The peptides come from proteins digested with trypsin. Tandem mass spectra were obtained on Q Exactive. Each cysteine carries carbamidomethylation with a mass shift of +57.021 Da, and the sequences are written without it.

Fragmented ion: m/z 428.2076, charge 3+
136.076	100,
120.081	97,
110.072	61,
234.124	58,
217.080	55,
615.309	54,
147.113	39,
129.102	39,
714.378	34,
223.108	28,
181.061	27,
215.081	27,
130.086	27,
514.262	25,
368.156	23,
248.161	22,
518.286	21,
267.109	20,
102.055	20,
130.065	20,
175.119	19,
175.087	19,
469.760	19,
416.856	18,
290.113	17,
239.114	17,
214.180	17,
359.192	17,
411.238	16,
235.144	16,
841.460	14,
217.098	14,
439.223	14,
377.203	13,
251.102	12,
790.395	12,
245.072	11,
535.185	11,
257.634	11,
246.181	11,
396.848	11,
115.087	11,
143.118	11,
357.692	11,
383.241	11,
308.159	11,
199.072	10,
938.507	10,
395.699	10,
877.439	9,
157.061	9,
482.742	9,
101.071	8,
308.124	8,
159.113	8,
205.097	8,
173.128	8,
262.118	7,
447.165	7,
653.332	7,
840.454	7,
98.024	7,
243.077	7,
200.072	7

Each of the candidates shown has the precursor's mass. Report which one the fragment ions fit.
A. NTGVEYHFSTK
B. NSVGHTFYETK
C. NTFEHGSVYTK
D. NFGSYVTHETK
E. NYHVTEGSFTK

Answer: D
Match counts for b and y ions: 2 for A, 3 for B, 2 for C, 13 for D and 2 for E.

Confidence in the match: confident
Assignments:
136.076  imm(Y)
120.081  imm(F)
110.072  imm(H)
234.124  a_2
615.309  y_5
147.113  y_1
129.102  y_1-H2O
714.378  y_6
223.108  internal SY-CO
130.086  y_1-NH3
514.262  y_4
368.156  internal THE
248.161  y_2
267.109  internal HE
102.055  imm(E)
290.113  internal GSY-H2O
239.114  internal TH
359.192  y_3-H2O
439.223  y_7^2
377.203  y_3
251.102  internal SY
257.634  y_4^2
357.692  y_6^2
308.159  y_5^2
877.439  y_7
482.742  y_8^2
308.124  internal GSY
205.097  internal FG
262.118  b_2